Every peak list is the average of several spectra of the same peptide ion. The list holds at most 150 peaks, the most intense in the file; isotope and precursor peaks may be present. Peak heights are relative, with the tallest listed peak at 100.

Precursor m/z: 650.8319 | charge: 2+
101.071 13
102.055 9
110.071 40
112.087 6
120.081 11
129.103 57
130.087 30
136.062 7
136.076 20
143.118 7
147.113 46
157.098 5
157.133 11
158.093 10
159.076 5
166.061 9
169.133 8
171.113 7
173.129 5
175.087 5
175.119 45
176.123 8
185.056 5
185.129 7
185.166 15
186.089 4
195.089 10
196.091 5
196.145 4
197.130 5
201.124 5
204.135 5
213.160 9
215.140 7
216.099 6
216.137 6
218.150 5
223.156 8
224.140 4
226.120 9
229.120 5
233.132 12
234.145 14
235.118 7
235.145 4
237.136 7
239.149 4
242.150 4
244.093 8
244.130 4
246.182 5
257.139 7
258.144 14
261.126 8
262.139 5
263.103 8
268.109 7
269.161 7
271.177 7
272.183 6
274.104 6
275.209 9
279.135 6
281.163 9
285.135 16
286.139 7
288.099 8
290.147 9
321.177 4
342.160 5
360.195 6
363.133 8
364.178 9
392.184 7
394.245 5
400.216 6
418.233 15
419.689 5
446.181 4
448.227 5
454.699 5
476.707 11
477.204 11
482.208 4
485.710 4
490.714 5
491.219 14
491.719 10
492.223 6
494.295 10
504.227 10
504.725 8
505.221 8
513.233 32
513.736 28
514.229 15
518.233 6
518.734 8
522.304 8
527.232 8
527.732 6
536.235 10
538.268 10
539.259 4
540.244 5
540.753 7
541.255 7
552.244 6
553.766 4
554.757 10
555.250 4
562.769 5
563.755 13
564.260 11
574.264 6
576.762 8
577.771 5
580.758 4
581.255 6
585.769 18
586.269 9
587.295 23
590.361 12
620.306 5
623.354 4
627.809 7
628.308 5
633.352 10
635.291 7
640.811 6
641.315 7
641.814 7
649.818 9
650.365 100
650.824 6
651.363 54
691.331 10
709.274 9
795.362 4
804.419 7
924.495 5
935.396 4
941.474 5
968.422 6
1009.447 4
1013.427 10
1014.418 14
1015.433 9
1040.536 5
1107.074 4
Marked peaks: 147.113 y1 +K, 275.209 y2 +K, 691.331 y6, 804.419 y7 +L, 941.474 y8 +H, 1040.536 y9 +V, 261.126 b2 +M[Oxidation]L, 360.195 b3 +V, 129.103 y1-H2O, 130.087 y1-NH3, 197.130 b2-CH4SO, 233.132 a2, 102.055 Imm-E, 110.071 Imm-H
Candidates, best first:
- M[Oxidation]LVHLGEDDKK, probability 99%
PTMs: oxidation on M1
Share of listed intensity explained: 17%
Source protein: Type I restriction enzyme EcoKI methylase subunit (hsdM, P08957)
Position in protein: 74-84
Residues the ladder does not order: M1-L2, G6-D9

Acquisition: organism=Escherichia coli. Ion dissociation was performed by HCD.